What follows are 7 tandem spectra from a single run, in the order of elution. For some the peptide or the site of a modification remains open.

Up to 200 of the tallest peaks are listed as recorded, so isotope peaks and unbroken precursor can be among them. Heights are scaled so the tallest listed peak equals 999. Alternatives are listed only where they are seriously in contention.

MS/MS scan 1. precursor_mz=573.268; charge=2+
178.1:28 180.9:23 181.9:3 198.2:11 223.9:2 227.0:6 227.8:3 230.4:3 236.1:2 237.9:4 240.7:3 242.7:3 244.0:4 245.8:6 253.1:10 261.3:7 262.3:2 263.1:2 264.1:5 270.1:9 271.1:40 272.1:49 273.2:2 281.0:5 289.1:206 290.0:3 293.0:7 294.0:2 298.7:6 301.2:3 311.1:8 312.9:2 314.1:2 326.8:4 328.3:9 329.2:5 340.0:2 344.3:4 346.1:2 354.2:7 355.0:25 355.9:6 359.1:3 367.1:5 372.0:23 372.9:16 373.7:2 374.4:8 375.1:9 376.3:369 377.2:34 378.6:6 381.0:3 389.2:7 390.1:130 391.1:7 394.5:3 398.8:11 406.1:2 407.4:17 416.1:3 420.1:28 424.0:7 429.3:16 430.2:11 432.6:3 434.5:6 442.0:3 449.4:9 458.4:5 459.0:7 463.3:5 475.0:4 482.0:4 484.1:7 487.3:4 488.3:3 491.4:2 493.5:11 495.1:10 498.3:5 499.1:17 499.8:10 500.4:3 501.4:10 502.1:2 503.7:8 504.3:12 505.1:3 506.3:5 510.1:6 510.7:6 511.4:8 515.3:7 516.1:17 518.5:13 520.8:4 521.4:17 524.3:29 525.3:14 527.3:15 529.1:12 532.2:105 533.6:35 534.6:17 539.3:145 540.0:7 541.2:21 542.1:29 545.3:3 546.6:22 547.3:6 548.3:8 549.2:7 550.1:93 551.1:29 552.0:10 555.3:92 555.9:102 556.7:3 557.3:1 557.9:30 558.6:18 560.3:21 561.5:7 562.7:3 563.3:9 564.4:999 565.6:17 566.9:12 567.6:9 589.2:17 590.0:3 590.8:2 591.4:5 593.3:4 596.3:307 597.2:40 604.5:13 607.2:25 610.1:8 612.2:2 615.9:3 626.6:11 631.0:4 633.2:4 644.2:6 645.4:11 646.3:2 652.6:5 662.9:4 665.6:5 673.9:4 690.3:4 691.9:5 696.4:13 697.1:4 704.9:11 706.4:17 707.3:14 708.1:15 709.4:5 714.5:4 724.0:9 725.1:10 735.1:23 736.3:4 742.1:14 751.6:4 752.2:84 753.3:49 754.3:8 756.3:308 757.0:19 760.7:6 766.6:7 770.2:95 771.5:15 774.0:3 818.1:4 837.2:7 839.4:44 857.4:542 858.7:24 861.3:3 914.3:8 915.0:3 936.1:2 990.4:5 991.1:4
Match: C[Carbamidomethyl]QTC[Carbamidomethyl]GYK[TMT6plex] [very high, 99%]
Cleavages seen: 5 of 6
Precursor neutral mass: 1144.521 Da
What each peak is: 271.1 -> b2-H2O | 272.1 -> b2-NH3 | 289.1 -> b2 | 372.0 -> b3-H2O | 376.3 -> y1 | 377.2 -> y1 isotope | 390.1 -> b3 | 391.1 -> b3 isotope | 532.2 -> b4-H2O | 539.3 -> y2 | 550.1 -> b4 | 551.1 -> b4 isotope | 564.4 -> precursor-H2O++ | 596.3 -> y3 | 597.2 -> y3 isotope | 607.2 -> b5 | 752.2 -> b6-H2O | 756.3 -> y4 | 770.2 -> b6 | 839.4 -> y5-H2O | 857.4 -> y5

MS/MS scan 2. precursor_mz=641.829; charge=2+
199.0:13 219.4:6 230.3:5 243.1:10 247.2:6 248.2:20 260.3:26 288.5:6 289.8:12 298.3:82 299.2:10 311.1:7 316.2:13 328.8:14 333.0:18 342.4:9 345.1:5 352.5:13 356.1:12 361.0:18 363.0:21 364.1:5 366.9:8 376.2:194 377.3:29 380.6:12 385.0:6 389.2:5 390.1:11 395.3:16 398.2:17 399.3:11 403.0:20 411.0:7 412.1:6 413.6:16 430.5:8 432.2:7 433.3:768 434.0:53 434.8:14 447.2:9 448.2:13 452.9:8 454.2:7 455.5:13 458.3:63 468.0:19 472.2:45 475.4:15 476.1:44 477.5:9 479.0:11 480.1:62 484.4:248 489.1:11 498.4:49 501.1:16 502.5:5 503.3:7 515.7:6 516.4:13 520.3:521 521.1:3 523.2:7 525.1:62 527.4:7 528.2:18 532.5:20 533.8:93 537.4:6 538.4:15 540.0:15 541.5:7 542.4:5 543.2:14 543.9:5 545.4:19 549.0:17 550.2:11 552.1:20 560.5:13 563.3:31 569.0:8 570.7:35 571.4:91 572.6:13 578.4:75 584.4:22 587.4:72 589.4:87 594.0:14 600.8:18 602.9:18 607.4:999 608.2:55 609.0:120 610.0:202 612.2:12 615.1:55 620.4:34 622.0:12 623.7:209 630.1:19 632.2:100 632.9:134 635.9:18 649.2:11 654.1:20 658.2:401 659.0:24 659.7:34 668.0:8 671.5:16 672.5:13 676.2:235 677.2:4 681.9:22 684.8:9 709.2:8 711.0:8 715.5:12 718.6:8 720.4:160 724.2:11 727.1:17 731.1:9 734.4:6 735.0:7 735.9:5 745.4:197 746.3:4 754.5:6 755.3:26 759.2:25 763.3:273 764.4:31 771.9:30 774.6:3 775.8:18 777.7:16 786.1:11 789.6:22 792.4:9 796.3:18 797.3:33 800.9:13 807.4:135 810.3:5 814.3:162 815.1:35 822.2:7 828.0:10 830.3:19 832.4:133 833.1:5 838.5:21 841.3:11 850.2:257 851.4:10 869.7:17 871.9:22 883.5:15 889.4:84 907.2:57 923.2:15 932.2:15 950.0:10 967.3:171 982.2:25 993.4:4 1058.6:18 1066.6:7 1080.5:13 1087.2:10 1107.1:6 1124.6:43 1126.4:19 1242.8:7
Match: DTVC[Carbamidomethyl]SLSSGK[TMT6plex] [very high, 99%]
Cleavages seen: 9 of 9
Precursor neutral mass: 1281.643 Da
What each peak is: 376.2 -> y1 | 377.3 -> y1 isotope | 433.3 -> y2 | 476.1 -> b4 | 484.4 -> y7++ | 520.3 -> y3 | 521.1 -> y3 isotope | 533.8 -> y8++ | 563.3 -> b5 | 584.4 -> y9++ | 607.4 -> y4 | 608.2 -> y4 isotope | 632.9 -> precursor-H2O++ | 658.2 -> b6-H2O | 676.2 -> b6 | 677.2 -> b6 isotope | 720.4 -> y5 | 745.4 -> b7-H2O | 746.3 -> b7-H2O isotope | 763.3 -> b7 | 764.4 -> b7 isotope | 807.4 -> y6 | 832.4 -> b8-H2O | 850.2 -> b8 | 851.4 -> b8 isotope | 889.4 -> b9-H2O | 907.2 -> b9 | 967.3 -> y7

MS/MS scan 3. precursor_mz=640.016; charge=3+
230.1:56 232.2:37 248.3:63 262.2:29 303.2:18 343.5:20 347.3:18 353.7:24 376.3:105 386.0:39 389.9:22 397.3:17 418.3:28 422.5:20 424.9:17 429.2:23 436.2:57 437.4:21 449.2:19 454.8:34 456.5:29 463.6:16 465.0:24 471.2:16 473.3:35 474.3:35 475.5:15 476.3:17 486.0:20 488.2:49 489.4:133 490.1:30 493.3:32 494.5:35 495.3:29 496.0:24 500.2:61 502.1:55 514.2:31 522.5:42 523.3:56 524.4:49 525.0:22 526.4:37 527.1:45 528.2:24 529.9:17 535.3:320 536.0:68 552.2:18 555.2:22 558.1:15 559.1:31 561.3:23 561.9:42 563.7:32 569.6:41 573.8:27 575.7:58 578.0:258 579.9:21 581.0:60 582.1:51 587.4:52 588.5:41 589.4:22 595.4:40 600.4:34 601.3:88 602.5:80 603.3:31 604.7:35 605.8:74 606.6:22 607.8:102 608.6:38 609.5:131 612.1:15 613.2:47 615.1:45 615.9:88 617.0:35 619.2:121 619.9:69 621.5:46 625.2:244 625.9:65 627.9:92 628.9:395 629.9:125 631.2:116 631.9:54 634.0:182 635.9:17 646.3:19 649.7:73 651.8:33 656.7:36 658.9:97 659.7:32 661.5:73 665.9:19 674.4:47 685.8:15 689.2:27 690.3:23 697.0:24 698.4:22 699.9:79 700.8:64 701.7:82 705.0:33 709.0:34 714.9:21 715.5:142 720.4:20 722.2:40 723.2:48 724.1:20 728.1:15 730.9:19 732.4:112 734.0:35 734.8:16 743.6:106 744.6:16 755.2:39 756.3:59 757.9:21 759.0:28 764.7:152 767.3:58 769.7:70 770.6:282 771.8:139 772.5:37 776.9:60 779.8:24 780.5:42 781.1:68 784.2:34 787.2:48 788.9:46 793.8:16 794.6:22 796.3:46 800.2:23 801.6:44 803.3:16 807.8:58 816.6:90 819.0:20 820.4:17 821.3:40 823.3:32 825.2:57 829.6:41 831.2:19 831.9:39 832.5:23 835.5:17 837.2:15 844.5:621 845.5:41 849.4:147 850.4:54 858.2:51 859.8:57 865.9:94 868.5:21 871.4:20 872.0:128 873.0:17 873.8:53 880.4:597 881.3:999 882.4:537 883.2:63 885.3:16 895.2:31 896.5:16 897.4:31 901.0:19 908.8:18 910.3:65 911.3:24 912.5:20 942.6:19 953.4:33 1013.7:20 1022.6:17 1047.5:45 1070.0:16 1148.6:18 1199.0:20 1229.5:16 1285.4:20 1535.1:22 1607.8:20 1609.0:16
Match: [TMT6plex]-GVSC[Carbamidomethyl]SEVTASSLIK[TMT6plex] with a sodium ion in place of a proton (+21.982 Da) (unlocalised) [low, 40%]; else other [low, 60%]
Precursor neutral mass: 1917.026 Da
What each peak is: 376.3 -> y1 | 473.3 -> b3 | 489.4 -> y2 | 634.0 -> precursor-H2O+++ | 658.9 -> b11++ | 715.5 -> b12++ | 816.6 -> y13++

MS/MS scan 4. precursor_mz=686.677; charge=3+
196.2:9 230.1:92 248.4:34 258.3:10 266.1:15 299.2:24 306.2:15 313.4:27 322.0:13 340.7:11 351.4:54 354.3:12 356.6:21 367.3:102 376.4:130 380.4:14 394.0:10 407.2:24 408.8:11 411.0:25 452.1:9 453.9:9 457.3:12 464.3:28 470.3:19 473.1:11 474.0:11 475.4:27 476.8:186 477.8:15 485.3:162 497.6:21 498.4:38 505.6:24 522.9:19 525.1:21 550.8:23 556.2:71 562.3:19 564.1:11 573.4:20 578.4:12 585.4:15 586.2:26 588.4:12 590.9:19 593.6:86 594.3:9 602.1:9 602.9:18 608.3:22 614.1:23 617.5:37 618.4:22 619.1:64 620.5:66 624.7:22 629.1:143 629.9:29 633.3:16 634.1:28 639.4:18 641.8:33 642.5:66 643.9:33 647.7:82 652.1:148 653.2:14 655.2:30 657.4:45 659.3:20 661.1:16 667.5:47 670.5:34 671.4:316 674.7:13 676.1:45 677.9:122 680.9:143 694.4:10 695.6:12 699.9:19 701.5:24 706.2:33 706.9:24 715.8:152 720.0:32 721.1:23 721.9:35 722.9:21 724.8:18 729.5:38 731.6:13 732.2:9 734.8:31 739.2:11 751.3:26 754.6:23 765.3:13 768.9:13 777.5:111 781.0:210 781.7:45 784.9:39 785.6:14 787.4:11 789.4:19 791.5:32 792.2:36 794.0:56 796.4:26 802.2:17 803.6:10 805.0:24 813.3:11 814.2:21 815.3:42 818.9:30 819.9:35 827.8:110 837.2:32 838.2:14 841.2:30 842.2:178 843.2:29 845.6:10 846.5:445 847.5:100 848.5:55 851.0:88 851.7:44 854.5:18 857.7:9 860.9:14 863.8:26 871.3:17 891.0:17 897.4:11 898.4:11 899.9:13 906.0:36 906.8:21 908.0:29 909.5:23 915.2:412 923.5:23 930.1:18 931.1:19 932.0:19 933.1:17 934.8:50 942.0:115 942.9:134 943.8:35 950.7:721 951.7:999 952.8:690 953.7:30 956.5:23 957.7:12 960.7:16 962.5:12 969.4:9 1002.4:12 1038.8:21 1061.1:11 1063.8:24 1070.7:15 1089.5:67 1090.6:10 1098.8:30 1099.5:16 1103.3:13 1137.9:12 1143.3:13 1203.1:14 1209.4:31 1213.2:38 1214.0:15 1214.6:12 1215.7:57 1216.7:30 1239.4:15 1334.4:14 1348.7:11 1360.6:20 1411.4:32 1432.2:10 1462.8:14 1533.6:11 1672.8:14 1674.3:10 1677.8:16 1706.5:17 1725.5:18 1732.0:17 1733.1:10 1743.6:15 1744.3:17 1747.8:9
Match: [TMT6plex]-HMMAFIEQEANEK[TMT6plex] with a sodium ion in place of a proton (+21.982 Da); the site is not settled [high, 90%]
Precursor neutral mass: 2057.009 Da
What each peak is: 367.3 -> b1 | 376.4 -> y1 | 498.4 -> b2 | 620.5 -> b8++ | 629.1 -> b3 | 680.9 -> precursor-H2O+++ | 715.8 -> y10++ | 777.5 -> b11++ | 781.0 -> y11++ | 842.2 -> b12++ | 846.5 -> y12++ | 1098.8 -> y7

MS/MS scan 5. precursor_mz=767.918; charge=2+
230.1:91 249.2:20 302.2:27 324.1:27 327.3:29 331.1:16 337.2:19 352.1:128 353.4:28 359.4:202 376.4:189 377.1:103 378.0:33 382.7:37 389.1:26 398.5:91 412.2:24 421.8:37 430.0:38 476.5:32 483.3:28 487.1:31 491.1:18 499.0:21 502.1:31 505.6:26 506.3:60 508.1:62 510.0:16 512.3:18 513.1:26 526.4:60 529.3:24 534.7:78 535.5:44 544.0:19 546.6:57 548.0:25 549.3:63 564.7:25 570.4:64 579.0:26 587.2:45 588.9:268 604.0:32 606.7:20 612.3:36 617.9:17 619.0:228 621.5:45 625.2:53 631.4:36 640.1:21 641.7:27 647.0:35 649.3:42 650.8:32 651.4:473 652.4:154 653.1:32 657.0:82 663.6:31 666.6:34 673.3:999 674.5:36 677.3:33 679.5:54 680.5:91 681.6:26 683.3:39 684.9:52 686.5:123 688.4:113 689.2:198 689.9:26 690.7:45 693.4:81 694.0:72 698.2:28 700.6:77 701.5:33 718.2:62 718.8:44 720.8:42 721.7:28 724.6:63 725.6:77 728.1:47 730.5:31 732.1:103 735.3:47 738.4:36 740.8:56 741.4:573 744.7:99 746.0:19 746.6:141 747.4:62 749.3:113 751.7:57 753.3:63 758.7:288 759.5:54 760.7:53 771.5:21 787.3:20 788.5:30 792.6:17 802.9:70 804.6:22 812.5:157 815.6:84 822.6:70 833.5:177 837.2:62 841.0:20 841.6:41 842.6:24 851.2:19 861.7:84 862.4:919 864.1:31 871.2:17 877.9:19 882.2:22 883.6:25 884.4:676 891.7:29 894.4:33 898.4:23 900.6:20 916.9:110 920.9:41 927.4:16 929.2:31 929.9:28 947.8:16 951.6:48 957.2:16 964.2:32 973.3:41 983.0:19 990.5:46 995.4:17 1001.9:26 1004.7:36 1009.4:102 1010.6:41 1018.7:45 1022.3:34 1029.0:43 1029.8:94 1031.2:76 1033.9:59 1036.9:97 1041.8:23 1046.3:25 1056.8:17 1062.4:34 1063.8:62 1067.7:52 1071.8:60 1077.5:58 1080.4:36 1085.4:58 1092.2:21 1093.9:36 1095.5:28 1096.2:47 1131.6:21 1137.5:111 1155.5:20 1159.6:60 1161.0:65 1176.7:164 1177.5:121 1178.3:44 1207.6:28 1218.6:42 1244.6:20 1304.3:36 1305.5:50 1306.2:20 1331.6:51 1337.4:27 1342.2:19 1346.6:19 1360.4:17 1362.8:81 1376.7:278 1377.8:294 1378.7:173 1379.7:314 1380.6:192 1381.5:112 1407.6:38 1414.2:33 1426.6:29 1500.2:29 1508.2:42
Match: [TMT6plex]-EFIQDFQK[TMT6plex] plus a sodium ion in place of a proton (+21.982 Da), site not determined [high, 90%]
Precursor neutral mass: 1533.821 Da
What each peak is: 359.4 -> b1 or y1-NH3 | 376.4 -> y1 | 506.3 -> b2 | 588.9 -> y7++ | 651.4 -> y3 | 652.4 -> y3 isotope | 730.5 -> b4-NH3 | 788.5 -> y4 | 884.4 -> b5 | 1176.7 -> y7

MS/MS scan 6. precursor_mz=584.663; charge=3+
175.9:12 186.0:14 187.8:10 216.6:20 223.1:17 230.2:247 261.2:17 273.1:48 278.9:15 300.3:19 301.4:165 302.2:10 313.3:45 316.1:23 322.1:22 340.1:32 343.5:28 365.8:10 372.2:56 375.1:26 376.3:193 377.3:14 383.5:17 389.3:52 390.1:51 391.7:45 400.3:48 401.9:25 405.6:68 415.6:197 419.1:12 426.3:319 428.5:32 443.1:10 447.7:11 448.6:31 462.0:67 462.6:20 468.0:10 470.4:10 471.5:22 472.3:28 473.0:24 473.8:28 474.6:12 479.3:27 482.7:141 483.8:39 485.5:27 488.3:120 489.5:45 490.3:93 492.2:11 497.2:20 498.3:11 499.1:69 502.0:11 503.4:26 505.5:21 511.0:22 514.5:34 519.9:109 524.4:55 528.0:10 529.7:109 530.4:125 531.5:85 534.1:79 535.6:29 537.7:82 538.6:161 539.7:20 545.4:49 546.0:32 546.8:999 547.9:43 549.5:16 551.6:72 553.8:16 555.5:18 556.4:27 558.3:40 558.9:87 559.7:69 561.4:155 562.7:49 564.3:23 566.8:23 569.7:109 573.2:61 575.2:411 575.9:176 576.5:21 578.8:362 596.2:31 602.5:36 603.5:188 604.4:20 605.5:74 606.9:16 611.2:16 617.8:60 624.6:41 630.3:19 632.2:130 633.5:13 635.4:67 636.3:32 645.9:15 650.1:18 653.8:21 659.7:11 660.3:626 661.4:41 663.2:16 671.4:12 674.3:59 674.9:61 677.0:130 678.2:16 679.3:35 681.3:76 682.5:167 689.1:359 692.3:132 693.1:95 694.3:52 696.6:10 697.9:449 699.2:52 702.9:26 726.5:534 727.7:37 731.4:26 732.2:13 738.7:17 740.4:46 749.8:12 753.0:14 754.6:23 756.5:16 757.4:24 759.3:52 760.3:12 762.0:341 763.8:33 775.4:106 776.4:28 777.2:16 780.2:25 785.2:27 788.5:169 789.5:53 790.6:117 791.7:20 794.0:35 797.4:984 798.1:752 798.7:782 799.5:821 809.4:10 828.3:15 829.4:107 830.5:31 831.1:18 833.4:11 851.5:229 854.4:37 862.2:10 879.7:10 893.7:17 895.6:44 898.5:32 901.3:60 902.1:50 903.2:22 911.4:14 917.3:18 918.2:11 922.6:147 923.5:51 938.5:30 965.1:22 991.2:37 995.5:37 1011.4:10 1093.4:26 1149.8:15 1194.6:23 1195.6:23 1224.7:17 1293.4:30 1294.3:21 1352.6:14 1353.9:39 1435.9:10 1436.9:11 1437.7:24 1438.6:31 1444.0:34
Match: [TMT6plex]-AVMEQIPEINK[TMT6plex] with a sodium ion in place of a proton (+21.982 Da); the site is not settled [high, 90%]
Precursor neutral mass: 1750.967 Da
What each peak is: 301.4 -> b1 | 376.3 -> y1 | 377.3 -> y1 isotope | 400.3 -> b2 | 426.3 -> y5++ | 482.7 -> y6++ | 490.3 -> y2 | 503.4 -> a3 | 546.8 -> y7++ | 575.2 -> b8++ | 578.8 -> precursor-H2O+++ | 603.5 -> y3 | 604.4 -> y3 isotope | 632.2 -> b9++ | 660.3 -> b4 | 661.4 -> b4 isotope | 677.0 -> y9++ | 689.1 -> b10++ | 726.5 -> y10++ | 754.6 -> y4 | 788.5 -> b5 | 789.5 -> b5 isotope | 851.5 -> y5

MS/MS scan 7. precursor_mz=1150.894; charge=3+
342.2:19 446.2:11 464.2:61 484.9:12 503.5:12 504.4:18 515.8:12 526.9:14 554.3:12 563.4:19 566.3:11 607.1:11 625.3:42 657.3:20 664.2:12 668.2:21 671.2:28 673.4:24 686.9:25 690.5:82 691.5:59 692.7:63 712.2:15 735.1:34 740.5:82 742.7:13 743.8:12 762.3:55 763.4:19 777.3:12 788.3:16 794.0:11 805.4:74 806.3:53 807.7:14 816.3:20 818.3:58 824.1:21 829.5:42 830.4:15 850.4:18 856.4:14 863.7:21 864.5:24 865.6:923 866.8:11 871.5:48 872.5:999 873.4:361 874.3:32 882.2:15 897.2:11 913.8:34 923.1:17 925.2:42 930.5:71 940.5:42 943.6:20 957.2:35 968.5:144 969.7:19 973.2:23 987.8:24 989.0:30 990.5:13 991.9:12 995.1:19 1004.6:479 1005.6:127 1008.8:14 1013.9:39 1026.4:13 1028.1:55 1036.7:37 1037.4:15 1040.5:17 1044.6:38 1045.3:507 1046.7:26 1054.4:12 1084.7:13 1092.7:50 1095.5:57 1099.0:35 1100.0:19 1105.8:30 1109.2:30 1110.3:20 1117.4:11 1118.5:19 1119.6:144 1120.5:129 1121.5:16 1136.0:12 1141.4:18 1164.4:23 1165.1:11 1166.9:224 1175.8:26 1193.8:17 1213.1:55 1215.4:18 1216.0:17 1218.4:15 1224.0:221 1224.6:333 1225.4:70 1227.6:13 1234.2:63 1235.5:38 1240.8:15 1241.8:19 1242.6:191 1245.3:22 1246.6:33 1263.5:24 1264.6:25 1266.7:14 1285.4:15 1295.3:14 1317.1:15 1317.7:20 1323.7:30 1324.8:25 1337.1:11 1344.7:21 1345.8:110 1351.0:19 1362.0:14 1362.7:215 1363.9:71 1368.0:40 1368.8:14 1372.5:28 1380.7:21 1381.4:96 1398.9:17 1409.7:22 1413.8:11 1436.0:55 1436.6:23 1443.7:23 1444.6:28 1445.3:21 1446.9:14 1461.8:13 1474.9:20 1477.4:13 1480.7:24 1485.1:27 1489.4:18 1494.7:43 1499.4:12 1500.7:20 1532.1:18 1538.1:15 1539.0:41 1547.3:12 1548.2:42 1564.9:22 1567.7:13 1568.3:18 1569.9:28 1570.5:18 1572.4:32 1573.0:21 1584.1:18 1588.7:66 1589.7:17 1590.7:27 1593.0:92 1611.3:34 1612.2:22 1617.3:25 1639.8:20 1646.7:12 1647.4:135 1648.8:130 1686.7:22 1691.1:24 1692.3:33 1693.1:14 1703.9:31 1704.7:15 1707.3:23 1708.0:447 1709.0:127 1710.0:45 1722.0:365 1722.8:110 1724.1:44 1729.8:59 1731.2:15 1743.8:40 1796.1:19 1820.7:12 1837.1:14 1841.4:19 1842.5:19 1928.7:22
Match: [TMT6plex]-SFVQNYPVVSIEDPFDQDDWGAWQK[TMT6plex], carrying a sodium ion in place of a proton (+21.982 Da) at an undetermined site [high, 90%]
Precursor neutral mass: 3449.660 Da
What each peak is: 690.5 -> y3 | 805.4 -> b5 | 865.6 -> b13++ | 968.5 -> b6 | 1004.6 -> y6 | 1005.6 -> y6 isotope | 1045.3 -> b16++ | 1109.2 -> b17++ | 1119.6 -> y7 | 1120.5 -> y7 isotope | 1166.9 -> b18++ | 1224.0 -> b19++ | 1242.6 -> y19++ | 1323.7 -> y20++ | 1344.7 -> y9-H2O | 1345.8 -> b21++ or y9-NH3 | 1362.7 -> y9 | 1363.9 -> y9 isotope | 1380.7 -> y21++ | 1381.4 -> b22++ | 1593.0 -> b12 | 1703.9 -> y12-H2O | 1704.7 -> y12-H2O isotope | 1722.0 -> y12 | 1722.8 -> y12 isotope | 1729.8 -> b13

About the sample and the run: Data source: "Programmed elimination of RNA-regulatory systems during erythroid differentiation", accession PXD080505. Species listed for the study: Homo sapiens and Mus musculus. Sorted reticulocytes lysed in urea, reduced/alkylated, chloroform-methanol precipitated, Trypsin/LysC digested, TMT labeled, pooled, basic pH reversed-phase fractionated (12 fractions), nanoLC on Accucore C18, Orbitrap Lumos/Ascend with FAIMS in SPS-MS3 mode. Conditions of this sample: material: sorted blood reticulocytes; method: TMT multiplexed, SPS-MS3 with FAIMS; fraction: BPRP fraction 07. Digestion of the proteins employed trypsin. The method of fragmentation was CID. Low-resolution MS/MS; allow 0.5 m/z on fragment masses.